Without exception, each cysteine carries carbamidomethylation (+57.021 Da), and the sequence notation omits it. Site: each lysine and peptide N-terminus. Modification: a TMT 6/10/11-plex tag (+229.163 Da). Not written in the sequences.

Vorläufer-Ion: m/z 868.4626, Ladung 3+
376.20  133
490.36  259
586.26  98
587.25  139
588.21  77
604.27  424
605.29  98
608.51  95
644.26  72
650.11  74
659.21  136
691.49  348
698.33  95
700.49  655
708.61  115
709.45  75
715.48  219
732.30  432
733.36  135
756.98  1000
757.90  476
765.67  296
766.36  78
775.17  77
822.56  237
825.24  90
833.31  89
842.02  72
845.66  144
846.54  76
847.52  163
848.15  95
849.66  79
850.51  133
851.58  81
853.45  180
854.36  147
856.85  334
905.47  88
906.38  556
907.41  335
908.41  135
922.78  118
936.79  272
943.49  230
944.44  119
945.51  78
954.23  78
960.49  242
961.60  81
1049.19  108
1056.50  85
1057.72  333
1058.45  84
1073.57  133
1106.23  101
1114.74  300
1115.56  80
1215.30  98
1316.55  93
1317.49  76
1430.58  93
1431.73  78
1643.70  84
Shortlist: {"VPW(+31.99)DFPPDTTLLDLQNNK": 0.85}
Modifications: dioxidation on W3; Elemental formula: C113[13C]8H185N25[15N]2O36; Monoisotopic mass: 2602.3685 Da; Mass error: -1.0 ppm; Explained intensity: 64%; Bonds covered: 11 of 17; Protein: Decorin (Dcn, P28654); Location: 70-87; Precursor neutral mass: 2602.366 Da; Residues the ladder does not order: V1-W3, P6-T9, T10-L11
Fragment ions:
  376.20 y_1 +K
  490.36 y_2 +N
  604.27 y_3 +N
  732.30 y_4 +Q
  845.66 y_5 +L
  960.49 y_6 +D
  1073.57 y_7 +L
  849.66 y_13^2
  922.78 y_14^2 +F
  644.26 b_3 +VPW(+31.99)
  906.38 b_5 +DF
  1316.55 b_9
  659.21 b_9^2
  765.67 b_11^2 +TL
  1643.70 b_12 +L
  822.56 b_12^2
  936.79 b_14^2 +DL
  1057.72 b_16^2 +QN
  1114.74 b_17^2 +N
  586.26 y_3-H2O
  587.25 y_3-NH3
  943.49 y_6-NH3
  1056.50 y_7-NH3
  700.49 b_10-H2O^2
  756.98 b_11-H2O^2
  605.29 y_3 M+1
  733.36 y_4 M+1
  846.54 y_5 M+1
  907.41 b_5 M+1
  944.44 y_6-NH3 M+1
  961.60 y_6 M+1
  1317.49 b_9 M+1

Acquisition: Taxonomy: Mus musculus. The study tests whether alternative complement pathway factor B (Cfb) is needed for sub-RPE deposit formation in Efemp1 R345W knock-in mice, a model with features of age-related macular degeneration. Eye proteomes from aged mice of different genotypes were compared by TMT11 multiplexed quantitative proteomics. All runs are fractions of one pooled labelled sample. The sample was digested using trypsin. Tandem mass spectra were obtained on Orbitrap Fusion Lumos by means of CID fragmentation. The fragment scans are low resolution (about ±0.5 m/z).